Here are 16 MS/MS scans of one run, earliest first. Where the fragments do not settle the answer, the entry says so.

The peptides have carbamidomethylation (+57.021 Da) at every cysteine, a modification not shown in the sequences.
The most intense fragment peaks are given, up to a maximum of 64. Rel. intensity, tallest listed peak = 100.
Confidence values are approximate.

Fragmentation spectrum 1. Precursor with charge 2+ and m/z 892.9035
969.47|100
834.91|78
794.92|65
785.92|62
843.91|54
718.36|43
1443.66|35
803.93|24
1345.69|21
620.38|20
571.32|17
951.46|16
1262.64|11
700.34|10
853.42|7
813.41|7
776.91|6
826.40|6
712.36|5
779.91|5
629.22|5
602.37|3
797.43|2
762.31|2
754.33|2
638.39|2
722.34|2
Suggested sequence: RPGNSTVTSS[Phospho]PPVT[Phospho]PK
P(correct): 85%
Not ruled out: none
Monoisotopic mass: 1783.7907 Da; Taxon: Homo sapiens; Measured neutral mass: 1783.792 Da; Order not shown by the fragments: R1-V7, S9-S10, P11-K16
Interpreted peaks: 620.38 -> y6-H3PO4+, 700.34 -> y6-H2O+, 712.36 -> b7+, 718.36 -> y6+, 722.34 -> b14-H3PO4++, 762.31 -> b14-H2O++, 813.41 -> b8+, 843.91 -> precursor-H3PO4++, 969.47 -> b10-H3PO4+, 1262.64 -> b13-H3PO4+, 1443.66 -> b14-H3PO4+

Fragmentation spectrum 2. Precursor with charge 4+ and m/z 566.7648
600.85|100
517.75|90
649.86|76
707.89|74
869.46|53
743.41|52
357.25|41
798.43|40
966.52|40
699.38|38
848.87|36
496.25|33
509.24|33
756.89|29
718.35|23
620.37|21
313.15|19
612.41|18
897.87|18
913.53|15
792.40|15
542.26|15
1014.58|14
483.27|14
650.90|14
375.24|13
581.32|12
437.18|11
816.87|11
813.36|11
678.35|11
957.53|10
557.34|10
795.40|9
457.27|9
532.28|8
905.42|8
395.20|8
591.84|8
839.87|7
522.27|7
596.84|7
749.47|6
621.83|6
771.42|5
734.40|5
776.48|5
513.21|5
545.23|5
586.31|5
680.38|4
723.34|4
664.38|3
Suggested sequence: KHEFM[Oxidation]S[Phospho]DTNLSEHAAIPLK
P(correct): 80%
Not ruled out: KHEFM[Oxidation]SDT[Phospho]NLSEHAAIPLK (15%)
The fragments leave the site open.
Taxon: Homo sapiens; Measured neutral mass: 2263.030 Da
Interpreted peaks, assuming the first: 357.25 -> y3+, 375.24 -> y7++, 395.20 -> b3+, 437.18 -> b7-H3PO4++, 483.27 -> y9++, 596.84 -> y11++, 612.41 -> y6+, 749.47 -> y7+, 813.36 -> b14-H3PO4++, 848.87 -> b15-H3PO4++, 897.87 -> b15++, 905.42 -> b16-H3PO4++

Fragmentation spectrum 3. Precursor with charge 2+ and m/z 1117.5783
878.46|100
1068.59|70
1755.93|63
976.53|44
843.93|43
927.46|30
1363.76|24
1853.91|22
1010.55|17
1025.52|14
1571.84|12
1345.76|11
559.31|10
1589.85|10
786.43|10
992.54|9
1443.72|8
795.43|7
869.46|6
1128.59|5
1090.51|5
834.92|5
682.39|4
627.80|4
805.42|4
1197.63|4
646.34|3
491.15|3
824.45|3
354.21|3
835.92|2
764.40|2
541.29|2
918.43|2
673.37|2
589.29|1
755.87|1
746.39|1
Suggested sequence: LAPVPS[Phospho]PEPQKPAPVSPESVK
P(correct): 90%
Not ruled out: none
Monoisotopic mass: 2233.1396 Da; Taxon: Homo sapiens; Measured neutral mass: 2233.142 Da; Order not shown by the fragments: L1-A2, P3-V4, P5-S6, P7-E8, P9-K11, P12-V15, P17-K21
Interpreted peaks: 491.15 -> internal PS[Phospho]PE, 541.29 -> y5-H2O+, 559.31 -> y5+, 646.34 -> y6+, 673.37 -> y13-H2O++, 682.39 -> y13++, 786.43 -> y15-H2O++, 795.43 -> y15++, 824.45 -> y8-H2O+, 878.46 -> y17-H3PO4++, 927.46 -> y17++, 976.53 -> y19-H3PO4++, 992.54 -> y10-H2O+, 1010.55 -> y10+, 1025.52 -> y19++, 1068.59 -> precursor-H3PO4++, 1345.76 -> y13-H2O+, 1363.76 -> y13+, 1571.84 -> y15-H2O+, 1589.85 -> y15+, 1755.93 -> y17-H3PO4+, 1853.91 -> y17+

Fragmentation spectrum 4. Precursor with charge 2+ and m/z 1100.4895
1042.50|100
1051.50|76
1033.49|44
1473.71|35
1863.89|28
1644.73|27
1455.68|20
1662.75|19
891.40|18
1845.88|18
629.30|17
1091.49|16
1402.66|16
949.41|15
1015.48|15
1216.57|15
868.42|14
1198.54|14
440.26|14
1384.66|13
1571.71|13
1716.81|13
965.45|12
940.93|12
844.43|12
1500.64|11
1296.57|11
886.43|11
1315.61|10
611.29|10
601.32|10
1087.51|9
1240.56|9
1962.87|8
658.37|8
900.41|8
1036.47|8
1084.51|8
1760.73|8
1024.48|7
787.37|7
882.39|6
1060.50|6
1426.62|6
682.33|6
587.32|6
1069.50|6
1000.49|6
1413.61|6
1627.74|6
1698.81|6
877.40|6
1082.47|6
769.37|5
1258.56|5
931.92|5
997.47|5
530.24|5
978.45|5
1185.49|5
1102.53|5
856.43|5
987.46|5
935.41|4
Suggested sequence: HTFSGVASVESSS[Phospho]GEAFHVGK
P(correct): 70%
Not ruled out: HTFSGVASVESS[Phospho]SGEAFHVGK (25%); HTFSGVASVES[Phospho]SSGEAFHVGK (5%)
The fragments leave the site open.
Taxon: Bos taurus; Measured neutral mass: 2198.964 Da
Interpreted peaks, assuming the first: 440.26 -> y4+, 530.24 -> b5+, 587.32 -> y5+, 611.29 -> b6-H2O+, 629.30 -> b6+, 658.37 -> y6+, 682.33 -> b7-H2O+, 769.37 -> b8-H2O+, 787.37 -> b8+, 844.43 -> y8+, 868.42 -> b9-H2O+, 886.43 -> b9+, 900.41 -> b18-H3PO4++, 978.45 -> b20-H3PO4++, 997.47 -> b10-H2O+, 1000.49 -> y10-H3PO4+, 1015.48 -> b10+, 1051.50 -> precursor-H3PO4++, 1084.51 -> b11-H2O+, 1087.51 -> y11-H3PO4+, 1091.49 -> precursor-H2O++, 1102.53 -> b11+, 1185.49 -> y11+, 1216.57 -> y12-H3PO4+, 1258.56 -> b13-H3PO4+, 1315.61 -> b14-H3PO4+, 1402.66 -> y14-H3PO4+, 1413.61 -> y13+, 1473.71 -> y15-H3PO4+, 1500.64 -> y14+, 1662.75 -> b17-H3PO4+, 1716.81 -> y18-H3PO4+, 1760.73 -> b17+, 1863.89 -> y19-H3PO4+

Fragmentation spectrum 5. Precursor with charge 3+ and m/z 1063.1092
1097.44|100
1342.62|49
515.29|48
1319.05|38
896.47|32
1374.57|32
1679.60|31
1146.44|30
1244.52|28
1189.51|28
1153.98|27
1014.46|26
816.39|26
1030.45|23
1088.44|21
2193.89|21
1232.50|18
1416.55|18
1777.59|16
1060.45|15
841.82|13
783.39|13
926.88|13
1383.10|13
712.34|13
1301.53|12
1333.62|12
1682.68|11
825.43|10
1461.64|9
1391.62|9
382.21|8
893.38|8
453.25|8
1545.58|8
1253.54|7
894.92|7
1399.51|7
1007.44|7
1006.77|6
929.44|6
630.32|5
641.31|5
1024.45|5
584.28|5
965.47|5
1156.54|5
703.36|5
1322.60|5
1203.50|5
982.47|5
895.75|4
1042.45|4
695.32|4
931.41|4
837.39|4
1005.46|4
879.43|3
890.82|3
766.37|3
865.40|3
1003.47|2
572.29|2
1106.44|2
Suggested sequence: unidentified
Measured neutral mass: 3186.306 Da

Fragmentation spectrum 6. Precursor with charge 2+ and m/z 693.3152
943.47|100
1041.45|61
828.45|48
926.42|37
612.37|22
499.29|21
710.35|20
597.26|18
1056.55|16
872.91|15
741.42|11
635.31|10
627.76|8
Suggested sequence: SGSLDSELSVS[Phospho]PK
P(correct): 90%
Not ruled out: SGSLDSELS[Phospho]VSPK (10%)
The fragments leave the site open.
Monoisotopic mass: 1384.6123 Da; Taxon: Homo sapiens; Measured neutral mass: 1384.616 Da; Order not shown by the fragments: S1-L4, S6-E7, S9-K13
Interpreted peaks, assuming the first: 499.29 -> y5-H3PO4+, 597.26 -> y5+, 612.37 -> y6-H3PO4+, 710.35 -> y6+, 741.42 -> y7-H3PO4+, 828.45 -> y8-H3PO4+, 926.42 -> y8+, 943.47 -> y9-H3PO4+, 1041.45 -> y9+, 1056.55 -> y10-H3PO4+

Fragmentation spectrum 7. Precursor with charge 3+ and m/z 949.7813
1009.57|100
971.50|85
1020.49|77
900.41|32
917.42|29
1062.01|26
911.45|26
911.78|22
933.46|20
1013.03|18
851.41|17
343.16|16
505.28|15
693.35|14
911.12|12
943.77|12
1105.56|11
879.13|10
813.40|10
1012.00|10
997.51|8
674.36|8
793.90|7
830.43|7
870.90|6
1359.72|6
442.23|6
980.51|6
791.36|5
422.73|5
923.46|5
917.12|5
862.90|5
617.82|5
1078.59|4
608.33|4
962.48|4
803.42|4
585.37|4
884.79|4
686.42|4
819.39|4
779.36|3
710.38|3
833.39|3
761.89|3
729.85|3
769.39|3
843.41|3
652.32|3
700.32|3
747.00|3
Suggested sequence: QDVVGKT[Phospho]PPSTTVGSHS[Phospho]PPETPVLTR
P(correct): 90%
Not ruled out: none
Monoisotopic mass: 2846.3253 Da; Taxon: Homo sapiens; Measured neutral mass: 2846.322 Da; Order not shown by the fragments: Q1-V3, G5-T7, S10-S17, P18-E20, P22-R26
Interpreted peaks: 343.16 -> b3+, 442.23 -> b4+, 505.28 -> y9++, 585.37 -> y5+, 608.33 -> y11-H3PO4++, 686.42 -> y6+, 710.38 -> b7-H3PO4+, 870.90 -> b17-H3PO4++, 917.12 -> precursor-H3PO4+++, 923.46 -> y17++, 943.77 -> precursor-H2O+++, 971.50 -> y19-H3PO4++, 1009.57 -> y9+, 1012.00 -> y19-NH3++, 1020.49 -> y19++, 1062.01 -> y20-H3PO4++, 1078.59 -> y10-H3PO4+, 1359.72 -> y13-H3PO4+

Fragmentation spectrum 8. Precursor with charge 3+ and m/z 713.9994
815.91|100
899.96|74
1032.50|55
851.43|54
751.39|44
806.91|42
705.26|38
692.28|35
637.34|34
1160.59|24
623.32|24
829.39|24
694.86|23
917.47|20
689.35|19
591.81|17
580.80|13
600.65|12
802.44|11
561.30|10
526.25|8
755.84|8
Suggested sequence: SSS[Phospho]PAELDLKDDLQQTQGK
P(correct): 50%
Not ruled out: S[Phospho]SSPAELDLKDDLQQTQGK (30%); SS[Phospho]SPAELDLKDDLQQTQGK (20%)
The fragments leave the site open.
Taxon: Homo sapiens; Measured neutral mass: 2138.976 Da
Interpreted peaks, assuming the first: 526.25 -> internal PAELD, 561.30 -> y5+, 580.80 -> y10++, 637.34 -> y11++, 689.35 -> y6+, 694.86 -> y12++, 751.39 -> y13++, 802.44 -> y7+, 806.91 -> y14-H2O++, 815.91 -> y14++, 851.43 -> y15++, 899.96 -> y16++, 917.47 -> y8+, 1032.50 -> y9+, 1160.59 -> y10+

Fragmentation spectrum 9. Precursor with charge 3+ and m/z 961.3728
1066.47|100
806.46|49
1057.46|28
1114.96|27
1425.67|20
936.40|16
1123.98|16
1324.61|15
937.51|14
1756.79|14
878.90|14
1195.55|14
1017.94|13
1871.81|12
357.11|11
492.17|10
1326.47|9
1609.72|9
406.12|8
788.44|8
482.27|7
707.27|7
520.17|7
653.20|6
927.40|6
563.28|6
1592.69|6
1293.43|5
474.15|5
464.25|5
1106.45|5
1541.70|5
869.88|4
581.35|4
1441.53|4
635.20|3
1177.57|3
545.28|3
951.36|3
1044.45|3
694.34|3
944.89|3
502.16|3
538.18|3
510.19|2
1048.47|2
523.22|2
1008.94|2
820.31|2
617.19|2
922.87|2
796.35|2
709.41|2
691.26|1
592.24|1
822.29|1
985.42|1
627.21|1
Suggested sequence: DGDSYDPYDFS[Phospho]DTEEEMPQVHTPK
P(correct): 95%
Not ruled out: DGDSYDPYDFSDT[Phospho]EEEMPQVHTPK (5%)
The fragments leave the site open.
Monoisotopic mass: 2881.0950 Da; Taxon: Homo sapiens; Measured neutral mass: 2881.097 Da; Order not shown by the fragments: D1-Y5, P7-Y8, D9-D12, H21-K24
Interpreted peaks, assuming the first: 357.11 -> b4-H2O+, 464.25 -> y4-H2O+, 482.27 -> y4+, 510.19 -> a5+, 520.17 -> b5-H2O+, 538.18 -> b5+, 581.35 -> y5+, 635.20 -> b6-H2O+, 653.20 -> b6+, 709.41 -> y6+, 788.44 -> y7-H2O+, 806.46 -> y7+, 878.90 -> y15-H3PO4++, 936.40 -> y16-H3PO4++, 937.51 -> y8+, 985.42 -> y16++, 1017.94 -> y17-H3PO4++, 1066.47 -> y18-H3PO4++, 1106.45 -> y18-H2O++, 1123.98 -> y19-H3PO4++, 1177.57 -> y10-H2O+, 1324.61 -> y11+, 1425.67 -> y12+, 1609.72 -> y14-H3PO4+, 1756.79 -> y15-H3PO4+, 1871.81 -> y16-H3PO4+

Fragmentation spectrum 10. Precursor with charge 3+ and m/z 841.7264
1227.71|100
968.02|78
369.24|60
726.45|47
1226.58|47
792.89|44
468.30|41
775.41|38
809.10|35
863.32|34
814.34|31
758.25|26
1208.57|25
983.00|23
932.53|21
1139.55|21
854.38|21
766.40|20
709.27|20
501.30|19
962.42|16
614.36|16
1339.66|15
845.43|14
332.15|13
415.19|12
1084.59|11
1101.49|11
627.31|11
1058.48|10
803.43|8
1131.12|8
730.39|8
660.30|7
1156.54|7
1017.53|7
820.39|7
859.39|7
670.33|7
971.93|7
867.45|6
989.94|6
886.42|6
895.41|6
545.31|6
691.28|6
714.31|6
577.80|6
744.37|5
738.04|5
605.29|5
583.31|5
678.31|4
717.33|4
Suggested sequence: ESPFSTSAS[Phospho]PLLSGSQHFDVPPR
P(correct): 85%
Not ruled out: none
Monoisotopic mass: 2522.1479 Da; Taxon: Homo sapiens; Measured neutral mass: 2522.157 Da; Order not shown by the fragments: E1-S9, P10-L11, G14-Q16, V20-R23
Interpreted peaks: 468.30 -> y4+, 583.31 -> y5+, 605.29 -> y11-NH3++, 670.33 -> y12++, 730.39 -> y6+, 766.40 -> y14-H2O++, 775.41 -> y14++, 845.43 -> y16-H3PO4++, 867.45 -> y7+, 962.42 -> b18-NH3++, 983.00 -> y19-H3PO4++, 1139.55 -> y10+, 1208.57 -> y11-H2O+, 1226.58 -> y11+, 1339.66 -> y12+

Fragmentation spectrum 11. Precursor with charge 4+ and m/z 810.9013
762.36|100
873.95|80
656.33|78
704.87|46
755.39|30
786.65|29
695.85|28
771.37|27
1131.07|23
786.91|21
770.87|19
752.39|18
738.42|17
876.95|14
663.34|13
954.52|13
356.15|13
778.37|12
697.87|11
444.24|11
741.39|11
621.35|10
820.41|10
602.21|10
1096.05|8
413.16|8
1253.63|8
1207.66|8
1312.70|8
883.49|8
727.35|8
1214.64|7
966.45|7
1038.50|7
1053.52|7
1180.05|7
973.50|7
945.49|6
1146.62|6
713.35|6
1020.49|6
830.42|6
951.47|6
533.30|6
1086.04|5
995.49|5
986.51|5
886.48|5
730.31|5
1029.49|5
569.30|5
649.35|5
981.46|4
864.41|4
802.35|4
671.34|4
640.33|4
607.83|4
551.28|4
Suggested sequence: PEEMDKPLISLHLVDS[Phospho]DSSLAKVPDEAPK
P(correct): 75%
Not ruled out: PEEMDKPLISLHLVDSDSS[Phospho]LAKVPDEAPK (10%); PEEMDKPLISLHLVDSDS[Phospho]SLAKVPDEAPK (10%)
The fragments leave the site open.
Taxon: Homo sapiens; Measured neutral mass: 3239.576 Da
Interpreted peaks, assuming the first: 356.15 -> b3+, 413.16 -> internal PDEA, 444.24 -> y4+, 602.21 -> b5+, 621.35 -> y12++, 656.33 -> y6+, 695.85 -> b12++, 730.31 -> b6+, 752.39 -> b13++, 755.39 -> y7+, 762.36 -> y14++, 770.87 -> y15-H3PO4++, 771.37 -> y15-H3PO4++ 13C, 820.41 -> y16-H3PO4++, 876.95 -> y17-H3PO4++, 883.49 -> y8+, 945.49 -> y18-H3PO4++, 951.47 -> b17-H3PO4++, 954.52 -> y9+, 1038.50 -> b19-H3PO4++, 1053.52 -> b9+, 1253.63 -> b11+

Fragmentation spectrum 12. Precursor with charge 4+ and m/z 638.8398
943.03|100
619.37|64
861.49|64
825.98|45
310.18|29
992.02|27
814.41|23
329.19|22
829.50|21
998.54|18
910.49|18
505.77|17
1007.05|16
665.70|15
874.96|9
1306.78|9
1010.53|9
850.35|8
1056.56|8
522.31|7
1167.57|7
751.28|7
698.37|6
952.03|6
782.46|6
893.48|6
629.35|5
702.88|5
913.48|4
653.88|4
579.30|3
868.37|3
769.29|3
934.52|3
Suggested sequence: TNILQYASTRPPTLS[Phospho]PIPHIPR
P(correct): 80%
Not ruled out: TNILQYASTRPPT[Phospho]LSPIPHIPR (10%)
The fragments leave the site open.
Taxon: Homo sapiens; Measured neutral mass: 2551.330 Da
Interpreted peaks, assuming the first: 310.18 -> y5++, 522.31 -> y4+, 619.37 -> y5+, 653.88 -> y12-H3PO4++, 702.88 -> y12++, 782.46 -> y14-H3PO4++, 825.98 -> y15-H3PO4++, 829.50 -> y7+, 861.49 -> y16-H3PO4++, 874.96 -> y15++, 910.49 -> y16++, 943.03 -> y17-H3PO4++, 992.02 -> y17++, 1007.05 -> y18-H3PO4++, 1306.78 -> y12-H3PO4+

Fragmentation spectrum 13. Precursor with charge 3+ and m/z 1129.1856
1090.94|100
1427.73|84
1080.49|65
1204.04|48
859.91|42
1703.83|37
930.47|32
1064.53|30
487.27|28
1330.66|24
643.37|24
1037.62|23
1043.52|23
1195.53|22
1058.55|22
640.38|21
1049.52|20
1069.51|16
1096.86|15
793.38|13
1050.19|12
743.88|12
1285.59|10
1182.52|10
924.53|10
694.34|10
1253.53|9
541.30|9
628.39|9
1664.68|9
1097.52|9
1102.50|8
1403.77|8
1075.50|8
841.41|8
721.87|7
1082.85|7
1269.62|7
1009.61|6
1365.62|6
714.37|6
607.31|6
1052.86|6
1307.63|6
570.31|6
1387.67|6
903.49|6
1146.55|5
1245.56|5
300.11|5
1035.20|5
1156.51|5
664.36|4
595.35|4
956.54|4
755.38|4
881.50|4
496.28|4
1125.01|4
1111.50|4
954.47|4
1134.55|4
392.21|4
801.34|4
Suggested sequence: no peptide assigned
Measured neutral mass: 3384.535 Da

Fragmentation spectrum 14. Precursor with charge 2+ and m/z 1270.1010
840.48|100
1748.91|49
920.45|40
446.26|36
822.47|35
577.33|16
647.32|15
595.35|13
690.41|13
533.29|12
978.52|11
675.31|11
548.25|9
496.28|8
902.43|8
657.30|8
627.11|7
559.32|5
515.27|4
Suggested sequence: TPS[Phospho]PLVLEGTIEQSSPPLS[Phospho]PTTK
P(correct): 30%
Not ruled out: T[Phospho]PSPLVLEGTIEQSSPPLS[Phospho]PTTK (15%)
The fragments leave the site open.
Measured neutral mass: 2538.187 Da
Interpreted peaks, assuming the first: 446.26 -> y4+, 577.33 -> b6-H3PO4+, 657.30 -> b6-H2O+, 675.31 -> b6+, 690.41 -> b7-H3PO4+, 822.47 -> y8-H3PO4+, 902.43 -> y8-H2O+, 920.45 -> y8+

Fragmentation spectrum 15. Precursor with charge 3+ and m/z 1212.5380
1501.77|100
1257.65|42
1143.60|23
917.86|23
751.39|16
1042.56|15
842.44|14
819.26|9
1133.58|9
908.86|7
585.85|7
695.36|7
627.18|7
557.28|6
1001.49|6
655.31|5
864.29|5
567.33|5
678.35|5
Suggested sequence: IVSDGEDEDDSFKDTSS[Phospho]INPFNTSLFQFSSVK
P(correct): 15%
Not ruled out: IVS[Phospho]DGEDEDDSFKDTSSINPFNTSLFQFSSVK (15%); IVSDGEDEDDSFKDTS[Phospho]SINPFNTSLFQFSSVK (10%); IVSDGEDEDDS[Phospho]FKDTSSINPFNTSLFQFSSVK (10%)
The fragments leave the site open.
Measured neutral mass: 3634.592 Da
Interpreted peaks, assuming the first: 678.35 -> y6-NH3+, 695.36 -> y6+, 751.39 -> y13++, 842.44 -> y7+, 1042.56 -> y9+, 1143.60 -> y10+, 1257.65 -> y11+, 1501.77 -> y13+

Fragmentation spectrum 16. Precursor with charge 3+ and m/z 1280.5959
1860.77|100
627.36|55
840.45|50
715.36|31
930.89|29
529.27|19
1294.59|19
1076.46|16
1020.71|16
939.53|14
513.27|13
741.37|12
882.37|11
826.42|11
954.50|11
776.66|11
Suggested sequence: VAGEGALELVLEAAGAPTSTAAPEAGEDEGPPS[Phospho]PGKTEPS
P(correct): 60%
Not ruled out: none
Measured neutral mass: 3838.766 Da
Interpreted peaks: 513.27 -> internal PGKTE, 529.27 -> internal PTSTAA, 715.36 -> y7+, 840.45 -> b9+, 882.37 -> y8+, 930.89 -> y18++, 1076.46 -> y10+, 1860.77 -> y18+

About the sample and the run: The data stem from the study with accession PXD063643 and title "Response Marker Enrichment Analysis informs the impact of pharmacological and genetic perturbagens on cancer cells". Taxonomy: Homo sapiens. Digestion was done with trypsin. Acquired on Q Exactive.